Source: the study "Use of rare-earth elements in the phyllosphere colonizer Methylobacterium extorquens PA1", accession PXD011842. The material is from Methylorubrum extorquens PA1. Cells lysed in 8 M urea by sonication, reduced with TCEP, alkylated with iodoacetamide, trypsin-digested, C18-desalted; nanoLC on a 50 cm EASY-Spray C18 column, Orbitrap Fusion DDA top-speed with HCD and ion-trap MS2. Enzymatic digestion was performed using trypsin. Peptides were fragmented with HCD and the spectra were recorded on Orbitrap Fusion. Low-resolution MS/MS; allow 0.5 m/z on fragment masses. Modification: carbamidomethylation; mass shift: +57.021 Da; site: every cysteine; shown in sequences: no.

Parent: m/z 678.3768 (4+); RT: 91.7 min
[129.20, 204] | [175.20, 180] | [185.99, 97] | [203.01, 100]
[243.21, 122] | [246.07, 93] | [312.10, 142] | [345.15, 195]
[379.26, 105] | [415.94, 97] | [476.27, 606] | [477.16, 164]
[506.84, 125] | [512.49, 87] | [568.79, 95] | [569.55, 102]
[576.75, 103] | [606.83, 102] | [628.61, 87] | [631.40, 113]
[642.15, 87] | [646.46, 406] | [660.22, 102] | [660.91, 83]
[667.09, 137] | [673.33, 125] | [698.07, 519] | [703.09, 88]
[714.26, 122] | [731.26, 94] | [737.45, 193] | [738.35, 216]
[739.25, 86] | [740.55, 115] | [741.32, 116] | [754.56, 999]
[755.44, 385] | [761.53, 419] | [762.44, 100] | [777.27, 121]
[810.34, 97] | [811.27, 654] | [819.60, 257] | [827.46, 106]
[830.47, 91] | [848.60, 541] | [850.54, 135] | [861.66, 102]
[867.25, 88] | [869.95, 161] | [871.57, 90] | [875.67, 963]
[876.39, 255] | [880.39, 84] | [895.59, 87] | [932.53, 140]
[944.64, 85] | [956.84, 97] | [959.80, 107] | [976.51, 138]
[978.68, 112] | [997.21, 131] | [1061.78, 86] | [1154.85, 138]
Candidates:
- IEKPQALTRLDEIIEISDGIMVAR (firm, 99%)
Elemental formula: C118H204N32O38S
Error: +1.7 ppm
Share of listed intensity explained: 52%
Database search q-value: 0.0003
Species: Methylorubrum extorquens
Neutral mass: 2709.478 Da
Order taken from the database: I1-E2, K3-E12
Assignments:
| m/z | ion |
|---|---|
| 175.20 | y(1)+ |
| 246.07 | y(2)+ |
| 345.15 | y(3)+ |
| 476.27 | y(4)+ |
| 646.46 | y(6)+ |
| 761.53 | y(7)+ |
| 848.60 | y(8)+ |
| 243.21 | b(2)+ |
| 698.07 | b(12)++ |
| 754.56 | b(13)++ |
| 811.27 | b(14)++ |
| 875.67 | b(15)++ |
| 932.53 | b(16)++ |
| 1061.78 | b(19)++ |
| 830.47 | y(8)-H2O+ |
| 944.64 | y(9)-NH3+ |
| 477.16 | y(4)+ isotope |
| 762.44 | y(7)+ isotope |